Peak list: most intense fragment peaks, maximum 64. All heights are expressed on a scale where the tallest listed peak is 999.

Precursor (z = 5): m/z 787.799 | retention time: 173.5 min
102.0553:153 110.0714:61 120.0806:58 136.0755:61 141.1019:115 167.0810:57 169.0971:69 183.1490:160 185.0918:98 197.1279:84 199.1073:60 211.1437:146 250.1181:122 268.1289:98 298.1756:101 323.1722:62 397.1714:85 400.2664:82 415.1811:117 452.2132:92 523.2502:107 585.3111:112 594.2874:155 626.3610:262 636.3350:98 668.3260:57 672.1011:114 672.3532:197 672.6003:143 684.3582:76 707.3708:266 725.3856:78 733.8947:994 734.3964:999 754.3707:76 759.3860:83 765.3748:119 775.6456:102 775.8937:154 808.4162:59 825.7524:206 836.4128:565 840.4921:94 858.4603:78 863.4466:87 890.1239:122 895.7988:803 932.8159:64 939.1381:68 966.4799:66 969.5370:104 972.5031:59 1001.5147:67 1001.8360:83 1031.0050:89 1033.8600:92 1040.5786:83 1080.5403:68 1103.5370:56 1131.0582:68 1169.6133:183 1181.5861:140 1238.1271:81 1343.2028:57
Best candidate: APPQEALEPSTEPLLTTVEEREPENHAETLPEKPR
Confidence in the match: 99%
Molecular formula: C170H272N46O61; Monoisotopic mass: 3933.9596 Da; Matched intensity: 54%; Source protein: Spermatogenesis-associated protein 32 (SPATA32, Q96LK8); Order not shown by the fragments: A1-P2, P3-E5, T11-E12, E20-E22, P23-H26, T29-L30, P31-E32, K33-R35
What each peak is: 400.2664 is y3, 626.3610 is y5, 840.4921 is y7, 969.5370 is y8, 1040.5786 is y9, 759.3860 is y13 2+, 966.4799 is y16 2+, 1031.0050 is y17 2+, 1080.5403 is y18 2+, 1131.0582 is y19 2+, 754.3707 is y19 3+, 1181.5861 is y20 2+, 1238.1271 is y21 2+, 825.7524 is y21 3+, 863.4466 is y22 3+, 1343.2028 is y23 2+, 895.7988 is y23 3+, 972.5031 is y25 3+, 1001.5147 is y26 3+, 1033.8600 is y27 3+, 169.0971 is b2, 523.2502 is b5, 594.2874 is b6, 707.3708 is b7, 836.4128 is b8, 1103.5370 is b11-H2O, 141.1019 is a2, 808.4162 is a8, 167.0810 is internal PS-H2O, 183.1490 is internal PL-CO, 185.0918 is internal PS, 211.1437 is internal PL, 323.1722 is internal PPQ, 415.1811 is internal EPST, 452.2132 is internal PPQE, 636.3350 is internal PPQEAL, 668.3260 is internal PQEALE, 102.0553 is imm(E), 110.0714 is imm(H)

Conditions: The sample was sourced from Homo sapiens. Conditions of this sample: material: ejaculated spermatozoa. Digest: trypsin. Fragmented by HCD.